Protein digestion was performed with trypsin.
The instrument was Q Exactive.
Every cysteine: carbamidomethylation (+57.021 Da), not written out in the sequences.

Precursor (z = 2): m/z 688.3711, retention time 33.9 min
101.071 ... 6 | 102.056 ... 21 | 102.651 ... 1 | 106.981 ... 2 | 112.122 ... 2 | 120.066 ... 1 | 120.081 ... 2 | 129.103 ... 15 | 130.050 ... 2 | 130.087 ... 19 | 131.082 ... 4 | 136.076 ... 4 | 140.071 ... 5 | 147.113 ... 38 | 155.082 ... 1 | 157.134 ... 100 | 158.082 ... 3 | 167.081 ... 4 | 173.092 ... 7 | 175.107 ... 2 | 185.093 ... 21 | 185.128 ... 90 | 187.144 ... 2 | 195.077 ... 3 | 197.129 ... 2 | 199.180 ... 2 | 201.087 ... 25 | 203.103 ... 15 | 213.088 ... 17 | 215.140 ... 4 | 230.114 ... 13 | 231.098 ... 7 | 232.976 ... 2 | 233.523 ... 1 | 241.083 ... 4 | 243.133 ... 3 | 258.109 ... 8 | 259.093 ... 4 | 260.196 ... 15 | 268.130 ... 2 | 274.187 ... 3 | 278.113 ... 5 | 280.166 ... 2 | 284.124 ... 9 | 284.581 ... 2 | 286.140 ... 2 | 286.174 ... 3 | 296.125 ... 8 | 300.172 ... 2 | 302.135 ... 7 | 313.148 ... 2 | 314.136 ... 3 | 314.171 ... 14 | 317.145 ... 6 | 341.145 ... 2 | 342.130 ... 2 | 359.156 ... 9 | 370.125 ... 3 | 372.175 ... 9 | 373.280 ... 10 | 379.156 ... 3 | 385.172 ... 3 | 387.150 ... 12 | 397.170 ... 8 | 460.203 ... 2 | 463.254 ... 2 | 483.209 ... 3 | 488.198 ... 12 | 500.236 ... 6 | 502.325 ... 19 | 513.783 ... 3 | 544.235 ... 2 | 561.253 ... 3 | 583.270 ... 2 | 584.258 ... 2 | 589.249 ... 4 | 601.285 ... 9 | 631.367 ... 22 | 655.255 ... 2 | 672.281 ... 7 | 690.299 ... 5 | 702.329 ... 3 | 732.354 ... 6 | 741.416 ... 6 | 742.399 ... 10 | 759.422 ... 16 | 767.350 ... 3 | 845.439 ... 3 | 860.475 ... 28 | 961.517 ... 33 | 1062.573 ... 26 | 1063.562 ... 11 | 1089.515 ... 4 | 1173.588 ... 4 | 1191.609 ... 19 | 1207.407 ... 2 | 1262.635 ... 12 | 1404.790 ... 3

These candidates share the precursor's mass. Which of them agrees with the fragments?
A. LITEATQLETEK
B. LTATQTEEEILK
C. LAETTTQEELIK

The peptide is LAETTTQEELIK (C). b and y ions that find a matching peak: 2 for A, 8 for B and 13 for C.

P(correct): 0.99
Ion assignments: 101.07 immonium Q, 102.06 immonium E, 129.10 y1-H2O, 130.09 y1-NH3, 147.11 y1, 157.13 a2, 173.09 internal AE-CO, 175.11 internal TT-CO, 185.09 internal TT-H2O, 185.13 b2, 201.09 internal AE, 203.10 internal TT, 213.09 internal ET-H2O, 215.14 internal EL-CO, 230.11 internal TQ, 231.10 internal ET, 241.08 internal EE-H2O, 243.13 internal EL, 258.11 internal QE, 259.09 internal EE, 260.20 y2, 284.12 internal AET-H2O, 286.17 a3, 302.14 internal AET, 314.17 b3, 341.15 internal TQE-H2O, 359.16 internal TQE, 372.18 internal EEL, 373.28 y3, 387.15 internal QEE, 460.20 internal TTQE, 488.20 internal TQEE, 500.24 internal QEEL, 502.33 y4, 631.37 y5, 741.42 y6-H2O, 742.40 y6-NH3, 759.42 y6, 860.48 y7, 961.52 y8, 1062.57 y9, 1173.59 y10-H2O, 1191.61 y10, 1262.64 y11